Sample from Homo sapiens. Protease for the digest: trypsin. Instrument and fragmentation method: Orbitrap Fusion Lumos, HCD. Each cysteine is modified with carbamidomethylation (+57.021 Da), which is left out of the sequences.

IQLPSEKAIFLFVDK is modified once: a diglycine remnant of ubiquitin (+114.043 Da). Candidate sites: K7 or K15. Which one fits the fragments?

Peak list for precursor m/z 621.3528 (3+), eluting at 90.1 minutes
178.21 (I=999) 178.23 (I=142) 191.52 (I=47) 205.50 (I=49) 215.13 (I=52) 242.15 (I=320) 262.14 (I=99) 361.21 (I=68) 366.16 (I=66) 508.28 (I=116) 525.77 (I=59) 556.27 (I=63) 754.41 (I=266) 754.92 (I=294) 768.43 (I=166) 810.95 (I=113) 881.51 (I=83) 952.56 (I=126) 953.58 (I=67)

The modification is placed on K7, which gives IQLPSEK[GG]AIFLFVDK. Supporting ion data: y4 at 508.28, y6 at 768.43 and y8 at 952.56. Fit: K7, not K15.

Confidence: confident
Matched peaks: 242.15 b2, 262.14 y2, 361.21 y3, 508.28 y4, 556.27 int(PSEK[GG]), 754.41 y12^2+, 754.92 y12^2+ isotope, 768.43 y6, 810.95 y13^2+, 881.51 y7, 952.56 y8